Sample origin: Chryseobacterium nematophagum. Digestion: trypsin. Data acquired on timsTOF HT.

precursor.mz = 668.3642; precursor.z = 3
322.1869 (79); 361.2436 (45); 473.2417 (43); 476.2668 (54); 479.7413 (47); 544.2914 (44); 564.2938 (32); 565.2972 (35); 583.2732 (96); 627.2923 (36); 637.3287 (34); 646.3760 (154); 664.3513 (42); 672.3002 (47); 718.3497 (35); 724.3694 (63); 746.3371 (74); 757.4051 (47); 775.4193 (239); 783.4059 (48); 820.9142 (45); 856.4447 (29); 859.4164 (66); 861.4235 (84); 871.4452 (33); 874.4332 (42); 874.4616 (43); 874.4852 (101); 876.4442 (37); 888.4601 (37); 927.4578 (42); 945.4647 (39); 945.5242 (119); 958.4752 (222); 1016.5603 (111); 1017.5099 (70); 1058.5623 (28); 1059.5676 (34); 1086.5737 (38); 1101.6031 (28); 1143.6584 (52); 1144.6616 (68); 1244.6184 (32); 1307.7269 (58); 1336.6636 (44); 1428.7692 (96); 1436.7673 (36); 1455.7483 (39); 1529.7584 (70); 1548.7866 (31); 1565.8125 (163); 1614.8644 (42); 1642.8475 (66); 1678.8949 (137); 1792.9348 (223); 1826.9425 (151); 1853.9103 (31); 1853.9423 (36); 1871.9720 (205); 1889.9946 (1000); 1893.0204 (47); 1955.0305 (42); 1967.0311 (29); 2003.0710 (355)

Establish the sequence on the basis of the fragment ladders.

At charge 3+, a precursor m/z of 668.3642 gives a neutral mass of 2002.071 Da.

For the y series, read from the C-terminus and start from water plus a proton (19.018):
y 361.2436: +342.2258 = a gap, left open
y 476.2668: +115.0232 = D
y 646.3760: +170.1092 = maybe A + V, or G + L/I; order not shown
y 775.4193: +129.0433 = E
y 874.4852: +99.0659 = V
y 945.5242: +71.0390 = A
y 1016.5603: +71.0361 = A
y 1144.6616: +128.1013 = K
y 1307.7269: +163.0653 = Y
y 1436.7673: +129.0404 = E
y 1565.8125: +129.0452 = E
y 1678.8949: +113.0824 = L/I
y 1792.9348: +114.0399 = N
y 1889.9946: +97.0598 = P
Difference between MH+ and the last y ion: 113.08 = L/I

b-ion ladder, read starting at the N-terminus, from a single proton (1.007):
b 859.4164: +858.4091 = a gap, left open
b 1058.5623: +199.1459 = maybe A + K; order not shown
b 1642.8475: +584.2852 = a gap, left open
Delta (MH+ - H2O - last b): 342.22 = a gap, left open

The steps fix LPNLEEYKAAVE<170.1092>D<342.2258>, where a mass stands for residues that they leave open. L is written for L/I.

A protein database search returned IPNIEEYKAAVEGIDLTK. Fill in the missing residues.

The gap of 170.1092 is GI, calculated 170.106.
The gap of 342.2258 is LTK, calculated 342.227.
The whole peptide comes to 2002.062 Da, against 2002.071 measured.

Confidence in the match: 99%
Fragment annotation: 361.2436 [y3] | 476.2668 [y4] | 646.3760 [y6] | 775.4193 [y7] | 874.4852 [y8] | 945.5242 [y9] | 1016.5603 [y10] | 1144.6616 [y11] | 1307.7269 [y12] | 1436.7673 [y13] | 1565.8125 [y14] | 783.4059 [y14++] | 1678.8949 [y15] | 1792.9348 [y16] | 1889.9946 [y17] | 859.4164 [b7] | 1058.5623 [b9] | 565.2972 [b10++] | 1642.8475 [b15] | 757.4051 [y7-H2O] | 1548.7866 [y14-NH3] | 888.4601 [y16-NH3++] | 1871.9720 [y17-H2O] | 2003.0710 [precursor] | 583.2732 [PNIEE internal] | 746.3371 [PNIEEY internal] | 1059.5676 [b9 isotope]